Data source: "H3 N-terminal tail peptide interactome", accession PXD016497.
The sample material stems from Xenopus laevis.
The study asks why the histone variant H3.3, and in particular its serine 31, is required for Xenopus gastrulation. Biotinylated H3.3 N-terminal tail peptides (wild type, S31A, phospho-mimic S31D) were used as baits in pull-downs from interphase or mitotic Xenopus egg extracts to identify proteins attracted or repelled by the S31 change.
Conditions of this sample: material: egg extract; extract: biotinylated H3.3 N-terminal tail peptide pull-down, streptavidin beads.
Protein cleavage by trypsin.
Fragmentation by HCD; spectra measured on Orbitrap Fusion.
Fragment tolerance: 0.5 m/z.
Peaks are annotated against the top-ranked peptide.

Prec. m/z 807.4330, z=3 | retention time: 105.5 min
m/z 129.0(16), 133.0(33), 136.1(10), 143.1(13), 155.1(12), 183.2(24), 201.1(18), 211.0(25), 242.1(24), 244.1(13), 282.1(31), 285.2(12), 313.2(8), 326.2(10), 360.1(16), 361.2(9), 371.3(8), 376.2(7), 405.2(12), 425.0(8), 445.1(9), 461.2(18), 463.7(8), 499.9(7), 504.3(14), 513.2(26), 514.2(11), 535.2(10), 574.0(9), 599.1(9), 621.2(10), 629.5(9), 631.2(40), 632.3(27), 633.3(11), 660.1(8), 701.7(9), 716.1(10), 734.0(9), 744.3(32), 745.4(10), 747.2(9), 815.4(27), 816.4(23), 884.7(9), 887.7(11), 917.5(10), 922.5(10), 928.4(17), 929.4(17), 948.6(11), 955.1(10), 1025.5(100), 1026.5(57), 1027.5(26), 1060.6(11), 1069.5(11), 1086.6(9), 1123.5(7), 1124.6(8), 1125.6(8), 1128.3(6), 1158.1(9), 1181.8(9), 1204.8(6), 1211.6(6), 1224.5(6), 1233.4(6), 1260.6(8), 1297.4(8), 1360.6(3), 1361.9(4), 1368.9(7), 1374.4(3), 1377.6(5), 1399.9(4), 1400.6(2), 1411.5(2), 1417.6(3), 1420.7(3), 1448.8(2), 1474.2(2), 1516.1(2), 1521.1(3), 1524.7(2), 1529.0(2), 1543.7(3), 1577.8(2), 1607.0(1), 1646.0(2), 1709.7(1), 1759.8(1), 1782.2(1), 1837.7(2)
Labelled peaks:
360.1 y3
461.2 y4
631.2 y6
744.3 y7
815.4 y8
928.4 y9
1025.5 y10
513.2 y10^2
1124.6 y11
1211.6 y12
242.1 b3
405.2 b4
747.2 b14^2
1123.5 b22^2
1377.6 b13-H2O
745.4 y7 13C
1026.5 y10 13C
What it could be:
- GIAYVEFVDQSSVPLAIGLTGQR, probability 99%
PTMs: none
Explained intensity: 37%
Backbone bonds with an ion: 12 of 22
Protein match: RNA-binding protein 39 (MGC81970, A0A1L8EMM7)
Location: 210-232
Taxon: Xenopus laevis
Measured neutral mass: 2419.277 Da
Residues whose order the peaks leave open: G1-A3, V5-S11, G18-L19, G21-Q22